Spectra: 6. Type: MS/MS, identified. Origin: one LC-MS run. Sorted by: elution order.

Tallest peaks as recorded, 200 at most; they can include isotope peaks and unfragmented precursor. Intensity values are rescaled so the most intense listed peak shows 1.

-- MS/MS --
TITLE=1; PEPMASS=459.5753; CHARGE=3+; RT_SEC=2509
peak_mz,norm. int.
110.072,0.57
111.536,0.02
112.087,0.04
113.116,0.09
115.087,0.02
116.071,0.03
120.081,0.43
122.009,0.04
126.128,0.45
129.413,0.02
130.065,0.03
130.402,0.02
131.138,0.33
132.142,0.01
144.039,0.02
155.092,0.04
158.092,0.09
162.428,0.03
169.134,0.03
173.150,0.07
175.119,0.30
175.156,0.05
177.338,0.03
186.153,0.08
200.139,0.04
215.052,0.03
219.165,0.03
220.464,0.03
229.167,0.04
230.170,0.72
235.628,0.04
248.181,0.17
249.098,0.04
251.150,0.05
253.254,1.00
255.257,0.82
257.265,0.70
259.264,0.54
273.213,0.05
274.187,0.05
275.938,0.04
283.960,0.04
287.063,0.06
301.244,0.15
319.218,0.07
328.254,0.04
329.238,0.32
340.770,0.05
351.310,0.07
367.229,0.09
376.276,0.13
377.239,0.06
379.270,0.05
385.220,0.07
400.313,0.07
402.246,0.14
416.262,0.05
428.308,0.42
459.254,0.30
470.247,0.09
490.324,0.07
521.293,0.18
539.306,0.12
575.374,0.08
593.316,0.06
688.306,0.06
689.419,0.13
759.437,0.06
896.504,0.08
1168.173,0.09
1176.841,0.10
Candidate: [+229.1629]-VVFNC[+45.9877]HQVR (prob. 90%)
Fragment ions: 175.12 [y1 +R], 274.19 [y2 +V], 402.25 [y3 +Q], 539.31 [y4 +H], 688.31 [y5 +C[+45.9877]], 329.24 [b1 +[+229.1629]-V], 428.31 [b2 +V], 575.37 [b3 +F], 689.42 [b4 +N], 158.09 [y1-NH3], 385.22 [y3-NH3], 521.29 [y4-H2O], 301.24 [a1], 400.31 [a2], 110.07 [immonium H], 112.09 [immonium R-NH3], 120.08 [immonium F], 230.17 [whole tag], 126.13 [tag reporter], 131.14 [tag reporter], 132.14 [tag reporter iso1]

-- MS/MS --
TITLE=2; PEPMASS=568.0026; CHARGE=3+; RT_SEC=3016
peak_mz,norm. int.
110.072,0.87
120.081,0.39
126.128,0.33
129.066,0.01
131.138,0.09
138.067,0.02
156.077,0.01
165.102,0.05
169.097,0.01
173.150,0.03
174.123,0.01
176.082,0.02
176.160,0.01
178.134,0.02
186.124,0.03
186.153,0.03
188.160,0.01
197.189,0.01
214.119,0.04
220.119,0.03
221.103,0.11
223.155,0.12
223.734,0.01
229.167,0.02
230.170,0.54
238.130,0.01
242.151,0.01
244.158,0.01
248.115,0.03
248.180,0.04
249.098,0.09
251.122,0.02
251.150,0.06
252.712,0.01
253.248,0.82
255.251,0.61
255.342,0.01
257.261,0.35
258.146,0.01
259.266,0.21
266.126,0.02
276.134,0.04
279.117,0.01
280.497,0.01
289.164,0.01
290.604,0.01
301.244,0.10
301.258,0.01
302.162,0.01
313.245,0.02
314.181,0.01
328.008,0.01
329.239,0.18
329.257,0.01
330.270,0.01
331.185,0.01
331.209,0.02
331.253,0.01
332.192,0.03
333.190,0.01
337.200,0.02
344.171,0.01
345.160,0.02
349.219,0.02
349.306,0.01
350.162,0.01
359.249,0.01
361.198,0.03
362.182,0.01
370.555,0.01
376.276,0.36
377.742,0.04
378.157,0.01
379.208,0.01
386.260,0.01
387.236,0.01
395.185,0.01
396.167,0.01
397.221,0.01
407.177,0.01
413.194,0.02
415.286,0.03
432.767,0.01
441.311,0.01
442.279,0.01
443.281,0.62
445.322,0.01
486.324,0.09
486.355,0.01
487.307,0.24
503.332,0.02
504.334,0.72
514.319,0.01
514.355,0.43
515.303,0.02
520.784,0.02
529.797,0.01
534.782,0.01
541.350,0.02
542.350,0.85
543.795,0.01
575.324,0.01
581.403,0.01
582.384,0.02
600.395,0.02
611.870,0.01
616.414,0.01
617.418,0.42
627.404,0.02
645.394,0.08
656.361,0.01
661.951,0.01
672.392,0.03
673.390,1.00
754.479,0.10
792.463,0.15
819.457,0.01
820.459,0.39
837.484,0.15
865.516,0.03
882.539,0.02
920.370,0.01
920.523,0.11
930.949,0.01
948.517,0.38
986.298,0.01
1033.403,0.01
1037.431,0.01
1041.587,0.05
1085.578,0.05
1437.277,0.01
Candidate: [+229.1629]-VNVMFQHIQK[+229.1629] (prob. 99%)
Theoretical neutral mass: 1700.9802 Da | Bonds covered: 9 of 9 | Order not shown by the fragments: none
Fragment ions: 376.28 [y1 +K[+229.1629]], 504.33 [y2 +Q], 617.42 [y3 +I], 754.48 [y4 +H], 377.74 [y4^2], 882.54 [y5 +Q], 515.30 [y6^2 +F], 329.24 [b1 +[+229.1629]-V], 443.28 [b2 +N], 542.35 [b3 +V], 673.39 [b4 +M], 820.46 [b5 +F], 948.52 [b6 +Q], 1085.58 [b7 +H], 359.25 [y1-NH3], 486.32 [y2-H2O], 487.31 [y2-NH3], 244.16 [y2-NH3^2], 600.40 [y3-NH3], 865.52 [y5-NH3], 656.36 [b4-NH3], 534.78 [b7-NH3^2], 301.24 [a1], 415.29 [a2], 514.36 [a3], 645.39 [a4], 792.46 [a5], 920.52 [a6], 186.12 [internal NV-CO], 214.12 [internal NV], 223.16 [internal HI-CO], 238.13 [internal QH-CO], 242.15 [internal IQ], 251.12 [internal MF-CO], 251.15 [internal HI], 266.13 [internal QH], 276.13 [internal FQ], 279.12 [internal MF], 345.16 [internal NVM], 379.21 [internal QHI], 407.18 [internal MFQ], 413.19 [internal FQH], 110.07 [immonium H], 120.08 [immonium F], 230.17 [whole tag], 126.13 [tag reporter], 131.14 [tag reporter]

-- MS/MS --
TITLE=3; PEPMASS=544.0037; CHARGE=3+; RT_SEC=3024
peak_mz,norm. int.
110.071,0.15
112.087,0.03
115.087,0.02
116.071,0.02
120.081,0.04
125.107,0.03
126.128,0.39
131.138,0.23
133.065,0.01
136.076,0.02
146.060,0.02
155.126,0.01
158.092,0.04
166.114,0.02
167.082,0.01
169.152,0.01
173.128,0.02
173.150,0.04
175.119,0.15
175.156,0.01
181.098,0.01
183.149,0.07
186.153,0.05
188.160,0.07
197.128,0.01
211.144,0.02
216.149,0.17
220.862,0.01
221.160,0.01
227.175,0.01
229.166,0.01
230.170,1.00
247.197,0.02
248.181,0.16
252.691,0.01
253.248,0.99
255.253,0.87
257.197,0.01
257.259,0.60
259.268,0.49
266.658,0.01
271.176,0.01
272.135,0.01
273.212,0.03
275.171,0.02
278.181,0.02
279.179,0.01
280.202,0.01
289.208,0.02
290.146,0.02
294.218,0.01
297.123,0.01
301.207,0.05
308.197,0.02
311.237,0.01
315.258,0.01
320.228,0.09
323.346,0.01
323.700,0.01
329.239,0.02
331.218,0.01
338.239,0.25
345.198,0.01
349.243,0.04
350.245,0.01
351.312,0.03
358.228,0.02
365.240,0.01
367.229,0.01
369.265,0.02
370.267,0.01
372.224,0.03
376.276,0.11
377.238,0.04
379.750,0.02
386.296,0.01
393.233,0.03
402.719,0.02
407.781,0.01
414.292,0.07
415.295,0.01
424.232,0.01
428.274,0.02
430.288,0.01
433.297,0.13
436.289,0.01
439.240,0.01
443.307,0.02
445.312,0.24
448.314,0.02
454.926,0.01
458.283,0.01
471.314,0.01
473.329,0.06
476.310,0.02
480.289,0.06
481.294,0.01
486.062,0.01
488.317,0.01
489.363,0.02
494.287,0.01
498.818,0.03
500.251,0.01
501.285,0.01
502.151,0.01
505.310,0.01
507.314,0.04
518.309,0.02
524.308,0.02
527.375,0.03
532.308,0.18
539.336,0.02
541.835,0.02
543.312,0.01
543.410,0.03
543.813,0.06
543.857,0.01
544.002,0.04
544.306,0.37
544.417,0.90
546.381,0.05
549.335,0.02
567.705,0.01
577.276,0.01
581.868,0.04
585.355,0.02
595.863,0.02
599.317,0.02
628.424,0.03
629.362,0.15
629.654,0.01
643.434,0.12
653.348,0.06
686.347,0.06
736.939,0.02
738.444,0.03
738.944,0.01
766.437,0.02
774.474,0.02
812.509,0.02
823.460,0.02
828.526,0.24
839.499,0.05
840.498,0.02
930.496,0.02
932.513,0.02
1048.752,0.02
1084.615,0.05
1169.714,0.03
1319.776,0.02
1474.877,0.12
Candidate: [+229.1629]-YRPPIMPIGK[+229.1629] (prob. 90%)
Theoretical neutral mass: 1628.9842 Da | Bonds covered: 9 of 9 | Order not shown by the fragments: none
Fragment ions: 376.28 [y1 +K[+229.1629]], 433.30 [y2 +G], 546.38 [y3 +I], 643.43 [y4 +P], 774.47 [y5 +M], 393.23 [b1 +[+229.1629]-Y], 549.34 [b2 +R], 275.17 [b2^2], 323.70 [b3^2 +P], 372.22 [b4^2 +P], 494.29 [b6^2 +IM], 1084.62 [b7 +P], 532.31 [b2-NH3], 266.66 [b2-NH3^2], 629.36 [b3-NH3], 839.50 [b5-NH3], 365.24 [a1], 544.00 [parent^3], 112.09 [immonium R-NH3], 136.08 [immonium Y], 230.17 [whole tag], 126.13 [tag reporter], 131.14 [tag reporter], 840.50 [b5-NH3 iso1]

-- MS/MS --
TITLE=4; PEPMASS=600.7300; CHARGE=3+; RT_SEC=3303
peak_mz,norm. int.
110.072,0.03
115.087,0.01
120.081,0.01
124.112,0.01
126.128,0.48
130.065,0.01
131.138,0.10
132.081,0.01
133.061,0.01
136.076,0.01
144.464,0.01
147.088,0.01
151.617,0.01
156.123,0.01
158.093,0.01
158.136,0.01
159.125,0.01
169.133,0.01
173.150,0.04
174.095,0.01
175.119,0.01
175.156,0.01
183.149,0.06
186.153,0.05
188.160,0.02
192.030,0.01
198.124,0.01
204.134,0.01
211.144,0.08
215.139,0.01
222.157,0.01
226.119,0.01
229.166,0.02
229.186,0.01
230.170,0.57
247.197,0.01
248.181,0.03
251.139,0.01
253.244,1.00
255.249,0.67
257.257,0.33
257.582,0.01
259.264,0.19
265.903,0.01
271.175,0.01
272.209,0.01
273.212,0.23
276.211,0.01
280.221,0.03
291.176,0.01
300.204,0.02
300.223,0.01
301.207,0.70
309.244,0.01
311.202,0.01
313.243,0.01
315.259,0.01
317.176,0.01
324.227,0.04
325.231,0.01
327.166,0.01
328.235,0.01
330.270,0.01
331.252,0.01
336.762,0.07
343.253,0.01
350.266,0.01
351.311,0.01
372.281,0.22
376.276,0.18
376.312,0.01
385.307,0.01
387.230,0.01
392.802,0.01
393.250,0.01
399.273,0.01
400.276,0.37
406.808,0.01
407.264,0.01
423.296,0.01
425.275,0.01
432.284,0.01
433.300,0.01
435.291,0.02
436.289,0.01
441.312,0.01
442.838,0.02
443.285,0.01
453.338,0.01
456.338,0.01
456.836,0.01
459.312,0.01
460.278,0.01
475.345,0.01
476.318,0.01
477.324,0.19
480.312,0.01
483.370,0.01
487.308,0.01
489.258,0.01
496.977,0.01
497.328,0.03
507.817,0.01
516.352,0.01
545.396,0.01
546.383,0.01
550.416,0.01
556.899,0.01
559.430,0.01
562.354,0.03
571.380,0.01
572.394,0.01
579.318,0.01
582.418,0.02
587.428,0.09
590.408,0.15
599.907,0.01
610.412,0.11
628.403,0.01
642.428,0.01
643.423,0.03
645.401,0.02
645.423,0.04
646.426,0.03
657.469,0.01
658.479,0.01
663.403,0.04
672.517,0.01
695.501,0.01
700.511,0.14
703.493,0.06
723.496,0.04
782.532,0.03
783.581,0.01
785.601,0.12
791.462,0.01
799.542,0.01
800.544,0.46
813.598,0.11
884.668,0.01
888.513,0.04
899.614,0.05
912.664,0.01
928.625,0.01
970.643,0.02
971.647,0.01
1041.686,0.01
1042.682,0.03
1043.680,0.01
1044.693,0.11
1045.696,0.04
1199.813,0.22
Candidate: [+229.1629]-K[+229.1629]LIVPQTWK[+229.1629] (prob. 90%)
Theoretical neutral mass: 1799.1642 Da | Bonds covered: 8 of 8 | Protein's organism: Pisum sativum | Order not shown by the fragments: none
Fragment ions: 376.28 [y1 +K[+229.1629]], 562.35 [y2 +W], 663.40 [y3 +T], 791.46 [y4 +Q], 888.51 [y5 +P], 587.43 [b1 +[+229.1629]-K[+229.1629]], 700.51 [b2 +L], 813.60 [b3 +I], 912.66 [b4 +V], 456.84 [b4^2], 387.23 [y4-H2O^2], 559.43 [a1], 672.52 [a2], 785.60 [a3], 884.67 [a4], 230.17 [whole tag], 126.13 [tag reporter], 131.14 [tag reporter]
Probably co-isolated: [+229.1629]-AVPLLTK[+229.1629] (2+), giving 400.28 [b2], 477.32 [y2], 497.33 [b3], 590.41 [y3], 610.41 [b4], 703.49 [y4], 723.50 [b5], 800.54 [y5], 899.61 [y6]

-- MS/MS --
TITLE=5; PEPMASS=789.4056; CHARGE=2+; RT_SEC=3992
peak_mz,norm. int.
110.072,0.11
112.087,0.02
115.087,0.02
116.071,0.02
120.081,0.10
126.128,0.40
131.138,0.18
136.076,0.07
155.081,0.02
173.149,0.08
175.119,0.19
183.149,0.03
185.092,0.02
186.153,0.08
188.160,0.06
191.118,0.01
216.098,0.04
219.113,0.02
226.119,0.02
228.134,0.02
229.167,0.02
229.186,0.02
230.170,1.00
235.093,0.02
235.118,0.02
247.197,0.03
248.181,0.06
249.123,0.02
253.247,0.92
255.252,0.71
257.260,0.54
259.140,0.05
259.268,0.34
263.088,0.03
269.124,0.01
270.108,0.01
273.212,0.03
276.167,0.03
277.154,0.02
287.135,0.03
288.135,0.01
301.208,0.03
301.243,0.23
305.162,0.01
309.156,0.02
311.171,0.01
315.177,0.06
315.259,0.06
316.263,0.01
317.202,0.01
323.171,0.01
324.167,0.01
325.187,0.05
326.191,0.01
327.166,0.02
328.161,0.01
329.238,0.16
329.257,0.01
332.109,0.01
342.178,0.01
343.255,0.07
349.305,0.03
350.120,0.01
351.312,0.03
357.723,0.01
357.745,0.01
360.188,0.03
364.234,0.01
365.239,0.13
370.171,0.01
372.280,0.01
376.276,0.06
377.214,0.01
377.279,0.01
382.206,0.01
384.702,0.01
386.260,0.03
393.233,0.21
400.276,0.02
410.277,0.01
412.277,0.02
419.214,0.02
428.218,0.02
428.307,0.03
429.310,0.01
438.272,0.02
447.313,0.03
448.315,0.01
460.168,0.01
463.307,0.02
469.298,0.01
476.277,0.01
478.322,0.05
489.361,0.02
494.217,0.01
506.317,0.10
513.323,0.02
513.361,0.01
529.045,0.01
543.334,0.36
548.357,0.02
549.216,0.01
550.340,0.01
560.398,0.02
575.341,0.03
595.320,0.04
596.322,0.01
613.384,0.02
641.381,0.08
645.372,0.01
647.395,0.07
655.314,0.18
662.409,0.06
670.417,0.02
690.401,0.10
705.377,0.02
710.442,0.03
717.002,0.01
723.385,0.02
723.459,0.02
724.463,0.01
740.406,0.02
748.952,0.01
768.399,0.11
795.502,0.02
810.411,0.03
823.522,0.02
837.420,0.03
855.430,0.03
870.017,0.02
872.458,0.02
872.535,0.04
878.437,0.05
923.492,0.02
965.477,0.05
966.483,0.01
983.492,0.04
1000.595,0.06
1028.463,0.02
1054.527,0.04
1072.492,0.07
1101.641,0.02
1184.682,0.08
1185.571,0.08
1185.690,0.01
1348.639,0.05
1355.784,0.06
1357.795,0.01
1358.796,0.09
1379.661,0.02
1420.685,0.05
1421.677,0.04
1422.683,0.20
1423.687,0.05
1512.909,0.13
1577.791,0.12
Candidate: [+229.1629]-YIC[+45.9877]ISQAFTTR (prob. 90%)
Protein's organism: Pisum sativum
Fragment ions: 175.12 [y1 +R], 276.17 [y2 +T], 377.21 [y3 +T], 595.32 [y5 +AF], 723.39 [y6 +Q], 810.41 [y7 +S], 923.49 [y8 +I], 1072.49 [y9 +C[+45.9877]], 1185.57 [y10 +I], 393.23 [b1 +[+229.1629]-Y], 506.32 [b2 +I], 655.31 [b3 +C[+45.9877]], 768.40 [b4 +I], 855.43 [b5 +S], 983.49 [b6 +Q], 1054.53 [b7 +A], 259.14 [y2-NH3], 360.19 [y3-NH3], 837.42 [b5-H2O], 965.48 [b6-H2O], 365.24 [a1], 478.32 [a2], 740.41 [a4], 112.09 [immonium R-NH3], 120.08 [immonium F], 136.08 [immonium Y], 230.17 [whole tag], 126.13 [tag reporter], 131.14 [tag reporter], 596.32 [y5 iso1], 966.48 [b6-H2O iso1]

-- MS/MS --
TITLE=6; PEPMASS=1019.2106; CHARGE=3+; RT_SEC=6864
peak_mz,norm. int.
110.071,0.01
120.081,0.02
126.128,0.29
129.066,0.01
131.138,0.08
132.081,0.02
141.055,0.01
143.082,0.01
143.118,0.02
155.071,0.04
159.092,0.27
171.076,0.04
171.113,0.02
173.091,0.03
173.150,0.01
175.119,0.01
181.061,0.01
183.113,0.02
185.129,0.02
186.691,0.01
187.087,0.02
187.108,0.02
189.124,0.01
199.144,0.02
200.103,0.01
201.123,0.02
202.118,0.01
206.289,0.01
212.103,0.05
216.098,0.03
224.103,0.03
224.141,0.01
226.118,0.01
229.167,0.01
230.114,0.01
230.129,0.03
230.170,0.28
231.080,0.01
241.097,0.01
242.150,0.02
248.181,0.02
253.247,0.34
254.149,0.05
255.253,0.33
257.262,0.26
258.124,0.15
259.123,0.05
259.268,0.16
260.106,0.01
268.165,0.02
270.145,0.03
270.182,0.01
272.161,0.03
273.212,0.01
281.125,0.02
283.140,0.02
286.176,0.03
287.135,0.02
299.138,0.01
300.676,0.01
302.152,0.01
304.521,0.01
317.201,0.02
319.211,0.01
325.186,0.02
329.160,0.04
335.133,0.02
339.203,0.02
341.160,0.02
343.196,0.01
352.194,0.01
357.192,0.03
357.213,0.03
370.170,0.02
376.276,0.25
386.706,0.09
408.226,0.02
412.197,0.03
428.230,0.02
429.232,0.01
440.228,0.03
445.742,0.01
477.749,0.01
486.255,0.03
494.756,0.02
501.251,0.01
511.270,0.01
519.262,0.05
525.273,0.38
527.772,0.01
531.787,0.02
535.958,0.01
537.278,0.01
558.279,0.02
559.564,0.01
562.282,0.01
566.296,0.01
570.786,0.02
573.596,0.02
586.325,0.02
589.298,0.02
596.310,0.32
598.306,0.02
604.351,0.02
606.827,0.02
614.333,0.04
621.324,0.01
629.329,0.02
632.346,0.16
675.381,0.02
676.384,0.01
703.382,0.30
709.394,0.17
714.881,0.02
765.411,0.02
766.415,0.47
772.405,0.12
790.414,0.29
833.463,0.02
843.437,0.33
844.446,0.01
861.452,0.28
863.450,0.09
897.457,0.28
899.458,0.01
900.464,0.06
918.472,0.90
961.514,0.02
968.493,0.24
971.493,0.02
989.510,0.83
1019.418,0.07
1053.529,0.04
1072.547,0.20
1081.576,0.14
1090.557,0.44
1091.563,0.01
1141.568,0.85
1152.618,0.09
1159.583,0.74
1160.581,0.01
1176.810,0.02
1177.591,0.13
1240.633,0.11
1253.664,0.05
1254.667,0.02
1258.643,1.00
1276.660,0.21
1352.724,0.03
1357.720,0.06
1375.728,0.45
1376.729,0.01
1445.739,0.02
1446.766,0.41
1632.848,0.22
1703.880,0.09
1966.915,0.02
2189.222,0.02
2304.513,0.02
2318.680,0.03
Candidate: [+229.1629]-SDSLASAGATSVVAWAVTALAMGLAC[+45.9877]K[+229.1629] (prob. 90%)
Protein's organism: Pisum sativum
Fragment ions: 376.28 [y1 +K[+229.1629]], 525.27 [y2 +C[+45.9877]], 596.31 [y3 +A], 709.39 [y4 +L], 766.42 [y5 +G], 897.46 [y6 +M], 968.49 [y7 +A], 1081.58 [y8 +L], 1152.62 [y9 +A], 1253.66 [y10 +T], 1352.72 [y11 +V], 317.20 [b1 +[+229.1629]-S], 519.26 [b3 +DS], 632.35 [b4 +L], 703.38 [b5 +A], 790.41 [b6 +S], 861.45 [b7 +A], 918.47 [b8 +G], 989.51 [b9 +A], 1090.56 [b10 +T], 1177.59 [b11 +S], 1276.66 [b12 +V], 1375.73 [b13 +V], 1446.77 [b14 +A], 1632.85 [b15 +W], 1703.88 [b16 +A], 501.25 [b3-H2O], 614.33 [b4-H2O], 772.41 [b6-H2O], 843.44 [b7-H2O], 900.46 [b8-H2O], 971.49 [b9-H2O], 1072.55 [b10-H2O], 1159.58 [b11-H2O], 1258.64 [b12-H2O], 1357.72 [b13-H2O], 604.35 [a4], 961.51 [a9], 129.07 [internal AG], 143.12 [internal VA-CO], 171.11 [internal VA], 173.09 [internal AT], 183.11 [internal SL-H2O], 185.13 [internal LA], 187.11 [internal SV], 199.14 [internal VV], 200.10 [internal AGA], 201.12 [internal SL], 212.10 [internal ASA-H2O], 216.10 [internal SAG], 230.11 [internal ASA], 230.13 [internal AW-CO], 242.15 [internal GLA], 254.15 [internal SLA-H2O], 258.12 [internal AW], 260.11 [internal AMG], 268.17 [internal SVV-H2O], 270.18 [internal VVA], 272.16 [internal SLA], 286.18 [internal SVV], 287.14 [internal ASAG], 302.15 [internal MGL], 329.16 [internal AWA], 343.20 [internal LASA], 357.19 [internal VAW], 357.21 [internal SVVA], 428.23 [internal VAWA], 159.09 [immonium W], 230.17 [whole tag], 126.13 [tag reporter], 131.14 [tag reporter], 429.23 [internal VAWA iso1], 844.45 [b7-H2O iso1], 1091.56 [b10 iso1], 1160.58 [b11-H2O iso1], 1254.67 [y10 iso1], 1376.73 [b13 iso1]

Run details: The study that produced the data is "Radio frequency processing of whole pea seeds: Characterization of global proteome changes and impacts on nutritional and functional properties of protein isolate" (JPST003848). The sample is from Lathyrus oleraceus subsp. oleraceus. Proteolysis: trypsin. The experiment used Q Exactive as its mass spectrometer.